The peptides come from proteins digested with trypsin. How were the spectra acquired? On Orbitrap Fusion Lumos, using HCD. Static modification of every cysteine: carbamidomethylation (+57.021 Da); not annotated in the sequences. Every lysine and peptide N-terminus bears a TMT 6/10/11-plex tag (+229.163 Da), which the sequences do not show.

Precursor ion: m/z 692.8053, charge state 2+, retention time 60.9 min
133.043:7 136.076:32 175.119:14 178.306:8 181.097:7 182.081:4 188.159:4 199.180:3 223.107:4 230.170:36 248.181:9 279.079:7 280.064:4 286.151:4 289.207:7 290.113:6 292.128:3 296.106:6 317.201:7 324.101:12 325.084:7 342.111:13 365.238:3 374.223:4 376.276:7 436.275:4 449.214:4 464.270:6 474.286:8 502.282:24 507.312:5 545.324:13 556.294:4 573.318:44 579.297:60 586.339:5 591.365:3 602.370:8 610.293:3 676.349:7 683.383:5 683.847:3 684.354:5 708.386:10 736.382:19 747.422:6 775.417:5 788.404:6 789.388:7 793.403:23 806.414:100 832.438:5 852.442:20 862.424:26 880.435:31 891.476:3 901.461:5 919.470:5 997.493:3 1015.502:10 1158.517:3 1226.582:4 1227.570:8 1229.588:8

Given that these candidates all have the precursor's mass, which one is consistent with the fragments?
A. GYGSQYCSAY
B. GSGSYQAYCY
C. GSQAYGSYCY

Choice C, GSQAYGSYCY. Match counts for b and y ions: 1 for A, 4 for B and 8 for C.

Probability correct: 0.99
Interpreted peaks:
  182.081 y1
  342.111 y2
  374.223 b2
  502.282 b3
  573.318 b4
  736.382 b5
  793.403 b6
  880.435 b7
  324.101 y2-H2O
  556.294 b4-NH3
  862.424 b7-H2O
  474.286 a3
  545.324 a4
  708.386 a5
  852.442 a7
  292.128 int(AYG)
  133.043 imm C(cam)
  136.076 imm Y
  230.170 tag ion